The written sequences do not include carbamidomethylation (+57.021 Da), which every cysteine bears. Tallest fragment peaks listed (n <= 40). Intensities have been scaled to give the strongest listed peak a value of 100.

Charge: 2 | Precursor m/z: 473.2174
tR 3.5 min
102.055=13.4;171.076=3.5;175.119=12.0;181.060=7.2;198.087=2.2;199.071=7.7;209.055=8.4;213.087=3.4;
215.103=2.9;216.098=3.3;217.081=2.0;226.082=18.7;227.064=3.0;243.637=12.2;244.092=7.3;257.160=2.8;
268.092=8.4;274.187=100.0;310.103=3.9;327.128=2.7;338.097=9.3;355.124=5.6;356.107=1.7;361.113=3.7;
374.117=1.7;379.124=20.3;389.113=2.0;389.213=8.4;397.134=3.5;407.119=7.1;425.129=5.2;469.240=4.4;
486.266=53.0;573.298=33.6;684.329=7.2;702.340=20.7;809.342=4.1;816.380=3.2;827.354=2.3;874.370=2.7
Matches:
1. ENESPDVR: confident
Mods: none | Chemical formula: C37H60N12O17 | Calculated monoisotopic mass: 944.4199 Da | Explained intensity: 77% | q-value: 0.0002 | Precursor neutral mass: 944.420 Da | Residues whose order the peaks leave open: none
Fragment ions:
* 102.055 = a1
* 175.119 = y1
* 199.071 = ES-18 internal
* 213.087 = PD internal
* 215.103 = DV internal
* 216.098 = a2
* 217.081 = ES internal
* 226.082 = b2-18
* 227.064 = b2-17
* 243.637 = y4(2+)
* 244.092 = b2
* 257.160 = y2-17
* 274.187 = y2
* 355.124 = b3-18
* 356.107 = b3-17
* 389.213 = y3
* 469.240 = y4-17
* 486.266 = y4
* 573.298 = y5
* 684.329 = y6-18
* 702.340 = y6
* 816.380 = y7

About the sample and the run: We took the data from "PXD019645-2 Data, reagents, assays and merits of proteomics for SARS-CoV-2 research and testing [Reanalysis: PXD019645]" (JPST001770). The digesting enzyme was trypsin. The instrument in this experiment was Orbitrap Fusion Lumos.